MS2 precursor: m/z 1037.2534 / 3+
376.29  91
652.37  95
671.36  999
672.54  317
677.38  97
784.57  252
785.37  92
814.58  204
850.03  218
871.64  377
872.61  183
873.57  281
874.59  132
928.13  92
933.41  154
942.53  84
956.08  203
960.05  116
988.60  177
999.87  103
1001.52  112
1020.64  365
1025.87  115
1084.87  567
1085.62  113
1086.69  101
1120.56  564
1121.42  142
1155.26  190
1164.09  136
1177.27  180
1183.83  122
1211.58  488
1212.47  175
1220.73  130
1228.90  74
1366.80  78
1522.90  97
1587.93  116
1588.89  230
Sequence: (+229.16)-AADSVTVYFTSSEPLLSAVASLPVVK(+229.16) (90%)
Calculated mass: 3108.7364 Da
Precursor error: +0.6 ppm
Share of listed intensity explained: 61%
Bonds covered: 9 of 25
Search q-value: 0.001
Protein's organism: Paratrimastix pyriformis
Measured neutral mass: 3108.738 Da
Order not fixed by the main ion series: A1-V7, Y8-E13, P14-L16, A18-V19, P23-V25
Labelled peaks:
376.29 y1
671.36 y4
784.57 y5
871.64 y6
942.53 y7
1522.90 y13
873.57 b7
1587.93 b13
956.08 b16^2
999.87 b17^2
1084.87 b19^2
1120.56 b20^2
1164.09 b21^2
1211.58 b22-H2O^2
672.54 y4 13C
785.37 y5 13C
872.61 y6 13C
874.59 b7 13C

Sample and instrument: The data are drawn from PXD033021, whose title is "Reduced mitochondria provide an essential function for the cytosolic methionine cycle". Origin (species): Paratrimastix pyriformis. Experimental condition: material: cells; tmt channels: differential centrifugation subcellular fractions (LOPIT). Proteins were digested with trypsin. Instrument used: Orbitrap Fusion. Fragmentation used: CID. Fragment masses are of low resolution, good to about 0.5 m/z.